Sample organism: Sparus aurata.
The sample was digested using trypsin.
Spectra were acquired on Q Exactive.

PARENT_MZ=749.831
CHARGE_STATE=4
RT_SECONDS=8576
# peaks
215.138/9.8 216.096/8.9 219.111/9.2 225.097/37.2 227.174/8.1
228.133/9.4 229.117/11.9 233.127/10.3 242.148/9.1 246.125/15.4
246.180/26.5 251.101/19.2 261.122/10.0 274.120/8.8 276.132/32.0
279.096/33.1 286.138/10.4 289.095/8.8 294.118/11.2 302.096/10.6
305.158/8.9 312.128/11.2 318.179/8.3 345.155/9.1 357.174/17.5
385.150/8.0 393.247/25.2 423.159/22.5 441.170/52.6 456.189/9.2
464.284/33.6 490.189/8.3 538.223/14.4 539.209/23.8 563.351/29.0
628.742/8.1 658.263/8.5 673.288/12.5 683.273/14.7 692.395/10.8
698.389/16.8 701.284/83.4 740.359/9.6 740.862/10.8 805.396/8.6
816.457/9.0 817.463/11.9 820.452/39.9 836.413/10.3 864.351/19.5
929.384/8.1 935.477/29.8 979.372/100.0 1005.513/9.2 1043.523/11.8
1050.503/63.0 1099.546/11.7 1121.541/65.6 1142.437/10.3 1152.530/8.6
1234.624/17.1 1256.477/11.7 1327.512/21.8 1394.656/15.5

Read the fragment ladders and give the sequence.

The precursor ion at m/z 749.831 carries charge 4+, so its neutral mass is 2995.295 Da.

y ladder as read from the C-terminus, with water plus a proton (19.018) as the base:
y2 246.180: +227.162 = a mass that would fit K + V
y3 393.247: +147.067 = F
y4 464.284: +71.037 = A
y5 563.351: +99.067 = V
y6 692.395: +129.044 = E
y? 820.452: +128.057 = a mass that would fit Q, or A + G
y? 935.477: +115.025 = D
y? 1050.503: +115.026 = D
y? 1121.541: +71.038 = A
y? 1234.624: +113.083 = L/I
y? 1394.656: +160.032 = C(+57.02)
From the last y ion up to MH+: 1601.65 = a stretch of undetermined residues

b ions: N-terminus first, starting mass one proton (1.007):
b2 225.097: +224.090 = a mass that would fit H + S
b3 312.128: +87.031 = S
b4 441.170: +129.042 = E
b5 538.223: +97.053 = P
b6 701.284: +163.061 = Y
b7 864.351: +163.067 = Y
b8 979.372: +115.021 = D
b9 1142.437: +163.065 = Y
b? 1256.477: +114.040 = possibly N, or G + G
b? 1327.512: +71.035 = A

Across the two ladders, b 1327.512 to the complement of y 1394.656: 275.14 = a mass that would fit F + Q, or K + M(+15.99)

Result: {224.090}SEPYYDY{114.040}A{275.14}C[Carbamidomethyl]LADD{128.057}EVAF{227.162}, incomplete where a mass is shown. L is written for L/I.

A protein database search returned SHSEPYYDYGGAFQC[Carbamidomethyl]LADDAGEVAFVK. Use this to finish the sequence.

SH accounts for the 224.090 gap (calc. 224.091).
GG accounts for the 114.040 gap (calc. 114.043).
FQ accounts for the 275.14 gap (calc. 275.127).
AG accounts for the 128.057 gap (calc. 128.059).
VK accounts for the 227.162 gap (calc. 227.163).
Total: 2995.297 Da calculated, 2995.295 Da from the precursor.

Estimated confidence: firm
Ions assigned:
ion	m/z
y2	246.180
y3	393.247
y4	464.284
y5	563.351
y6	692.395
y8	820.452
y9	935.477
y10	1050.503
y11	1121.541
y12	1234.624
y13	1394.656
b2	225.097
b3	312.128
b4	441.170
b5	538.223
b6	701.284
b7	864.351
b8	979.372
b8(2+)	490.189
b9	1142.437
b11	1256.477
b11(2+)	628.742
b12	1327.512
b3-H2O	294.118
b4-H2O	423.159
b6-H2O	683.273
a6	673.288
int(AF)	219.111
int(EV)	229.117
int(PY-CO)	233.127
int(C[Carbamidomethyl]L-CO)	246.125
int(YD-CO)	251.101
int(PY)	261.122
int(C[Carbamidomethyl]L)	274.120
int(FQ)	276.132
int(YD)	279.096
int(GEV)	286.138
int(QC[Carbamidomethyl])	289.095
int(ADD)	302.096
int(VAF)	318.179
int(C[Carbamidomethyl]LA)	345.155
int(AGEV)	357.174
int(PYYD)	539.209